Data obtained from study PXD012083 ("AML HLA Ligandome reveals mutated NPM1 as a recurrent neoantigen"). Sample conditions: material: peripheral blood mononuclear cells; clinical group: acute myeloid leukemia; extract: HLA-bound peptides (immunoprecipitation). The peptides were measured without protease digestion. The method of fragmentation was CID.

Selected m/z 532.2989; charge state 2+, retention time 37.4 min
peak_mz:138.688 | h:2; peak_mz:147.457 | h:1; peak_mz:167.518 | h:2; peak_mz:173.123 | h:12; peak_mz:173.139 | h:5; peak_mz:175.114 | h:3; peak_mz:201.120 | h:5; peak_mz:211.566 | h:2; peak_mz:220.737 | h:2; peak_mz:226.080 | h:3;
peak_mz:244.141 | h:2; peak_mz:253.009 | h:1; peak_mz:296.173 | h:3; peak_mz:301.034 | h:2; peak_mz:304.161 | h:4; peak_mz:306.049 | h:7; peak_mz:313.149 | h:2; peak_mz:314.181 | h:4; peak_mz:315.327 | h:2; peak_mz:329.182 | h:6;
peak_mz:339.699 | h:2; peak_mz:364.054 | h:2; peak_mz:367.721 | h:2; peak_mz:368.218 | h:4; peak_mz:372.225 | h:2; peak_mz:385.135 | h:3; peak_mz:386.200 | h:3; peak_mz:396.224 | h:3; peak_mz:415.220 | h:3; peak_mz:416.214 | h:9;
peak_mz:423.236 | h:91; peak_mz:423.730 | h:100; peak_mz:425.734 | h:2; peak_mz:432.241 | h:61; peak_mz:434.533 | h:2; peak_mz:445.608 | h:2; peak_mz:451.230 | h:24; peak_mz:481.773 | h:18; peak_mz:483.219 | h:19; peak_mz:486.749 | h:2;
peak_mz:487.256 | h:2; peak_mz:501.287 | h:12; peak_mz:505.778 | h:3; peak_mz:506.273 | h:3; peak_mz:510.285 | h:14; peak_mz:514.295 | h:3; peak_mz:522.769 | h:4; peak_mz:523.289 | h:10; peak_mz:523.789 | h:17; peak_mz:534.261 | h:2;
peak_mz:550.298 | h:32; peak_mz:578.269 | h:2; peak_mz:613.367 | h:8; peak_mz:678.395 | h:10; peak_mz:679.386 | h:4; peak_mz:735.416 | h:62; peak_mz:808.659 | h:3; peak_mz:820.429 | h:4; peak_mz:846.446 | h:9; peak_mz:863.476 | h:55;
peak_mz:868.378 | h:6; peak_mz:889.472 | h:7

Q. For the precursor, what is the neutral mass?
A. M = (m/z − 1.00728) × 2 = 1062.583 Da.

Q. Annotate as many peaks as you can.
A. y(2) 304.161, y(3) 451.230, y(4) 550.298, y(5) 678.395, y(5) 2+ 339.699, y(6) 735.416, y(7) 863.476, y(7) 2+ 432.241, y(8) 2+ 481.773, b(2) 201.120, b(3) 329.182, b(4) 386.200, b(5) 514.295, b(6) 613.367, b(8) 889.472, y(7)-NH3 846.446, y(7)-H2O 2+ 423.236, y(7)-NH3 2+ 423.730, prec-H2O 2+ 523.289, prec-NH3 2+ 523.789, internal-QGK 314.181

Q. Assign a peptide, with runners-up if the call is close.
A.
* TVQGKVFER	0.99